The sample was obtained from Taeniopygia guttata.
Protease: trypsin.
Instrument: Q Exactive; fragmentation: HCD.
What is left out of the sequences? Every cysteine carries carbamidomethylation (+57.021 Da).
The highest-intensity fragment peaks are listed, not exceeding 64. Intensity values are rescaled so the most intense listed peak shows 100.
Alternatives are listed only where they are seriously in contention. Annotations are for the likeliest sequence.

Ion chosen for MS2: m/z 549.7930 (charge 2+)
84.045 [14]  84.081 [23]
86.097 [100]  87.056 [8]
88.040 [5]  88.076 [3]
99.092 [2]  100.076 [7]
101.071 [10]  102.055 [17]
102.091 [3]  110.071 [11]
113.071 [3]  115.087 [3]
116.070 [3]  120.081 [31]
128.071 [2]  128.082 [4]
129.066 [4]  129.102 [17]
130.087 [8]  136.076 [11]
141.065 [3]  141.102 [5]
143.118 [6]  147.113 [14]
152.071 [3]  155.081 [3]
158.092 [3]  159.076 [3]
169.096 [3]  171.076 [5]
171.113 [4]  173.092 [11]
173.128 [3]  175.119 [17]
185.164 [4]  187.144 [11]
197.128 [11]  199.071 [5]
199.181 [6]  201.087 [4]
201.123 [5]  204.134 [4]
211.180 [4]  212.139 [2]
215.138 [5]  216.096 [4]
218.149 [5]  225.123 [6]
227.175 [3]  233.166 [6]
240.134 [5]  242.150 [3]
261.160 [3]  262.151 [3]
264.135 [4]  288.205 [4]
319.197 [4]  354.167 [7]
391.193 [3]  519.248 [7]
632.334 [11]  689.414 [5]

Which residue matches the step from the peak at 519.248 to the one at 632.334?
The observed gap, 113.086, agrees with the residue mass of leucine or isoleucine (L/I), 113.084.

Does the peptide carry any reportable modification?
Yes. To report: cyclisation to pyroglutamate on the N-terminus.

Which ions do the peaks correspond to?
175.12 y1 +R, 262.15 y2 +S, 391.19 y3 +E, 519.25 y4 +Q, 632.33 y5 +L, 225.12 b2 +[Gln->pyro-Glu]-QI, 354.17 b3 +E, 158.09 y1-NH3, 84.05 a1, 197.13 a2, 86.10 imm. L/I, 101.07 imm. Q, 102.06 imm. E

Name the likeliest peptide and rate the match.
- [Gln->pyro-Glu]-QIEILQESR | secure, 99%

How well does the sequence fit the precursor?
The computed m/z is 549.7931; the error is therefore -0.2 ppm.

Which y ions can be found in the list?
y1, y2, y3, y4 and y5.